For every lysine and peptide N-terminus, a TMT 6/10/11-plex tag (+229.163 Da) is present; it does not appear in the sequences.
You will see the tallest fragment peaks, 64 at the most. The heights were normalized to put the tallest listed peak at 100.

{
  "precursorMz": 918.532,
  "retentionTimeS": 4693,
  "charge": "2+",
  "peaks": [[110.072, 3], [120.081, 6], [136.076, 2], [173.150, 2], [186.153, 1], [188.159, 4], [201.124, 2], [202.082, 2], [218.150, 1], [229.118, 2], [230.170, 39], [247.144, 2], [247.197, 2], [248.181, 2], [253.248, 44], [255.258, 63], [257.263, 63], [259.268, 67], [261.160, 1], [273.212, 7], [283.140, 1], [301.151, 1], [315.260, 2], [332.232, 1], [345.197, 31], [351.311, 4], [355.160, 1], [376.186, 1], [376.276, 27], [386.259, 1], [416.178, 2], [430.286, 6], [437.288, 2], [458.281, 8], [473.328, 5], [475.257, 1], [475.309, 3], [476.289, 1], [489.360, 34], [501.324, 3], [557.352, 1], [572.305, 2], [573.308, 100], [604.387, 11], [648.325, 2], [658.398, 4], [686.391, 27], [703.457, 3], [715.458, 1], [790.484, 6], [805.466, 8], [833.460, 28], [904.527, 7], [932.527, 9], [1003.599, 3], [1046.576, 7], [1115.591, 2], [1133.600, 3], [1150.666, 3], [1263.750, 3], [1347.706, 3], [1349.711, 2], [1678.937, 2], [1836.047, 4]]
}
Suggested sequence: DLDLFVNSVDLK
Chance of being right: 0.50
Lower-ranked matches: DLDIFVNSVDIK 0.50
I/L variants: identical fragment masses.
Interpreted peaks under the best match:
* 376.276 = y1
* 489.360 = y2
* 604.387 = y3
* 703.457 = y4
* 790.484 = y5
* 904.527 = y6
* 1003.599 = y7
* 1150.666 = y8
* 1263.750 = y9
* 345.197 = b1
* 458.281 = b2
* 573.308 = b3
* 686.391 = b4
* 833.460 = b5
* 932.527 = b6
* 1046.576 = b7
* 1133.600 = b8
* 1347.706 = b10
* 1115.591 = b8-H2O
* 430.286 = a2
* 658.398 = a4
* 805.466 = a5
* 1836.047 = parent
* 201.124 = internal LD-CO
* 202.082 = internal NS
* 229.118 = internal LD
* 247.144 = internal FV
* 261.160 = internal LF
* 283.140 = internal VNS-H2O
* 301.151 = internal VNS
* 376.186 = internal DLF
* 416.178 = internal NSVD
* 475.257 = internal DLFV
* 120.081 = F immonium
* 230.170 = intact tag

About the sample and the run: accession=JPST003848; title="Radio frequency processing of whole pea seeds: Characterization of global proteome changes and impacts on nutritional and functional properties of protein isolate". The sample derives from Lathyrus oleraceus subsp. oleraceus. Conditions of this sample: material: seed protein isolate. Protease for the digest: trypsin. Recorded on Q Exactive.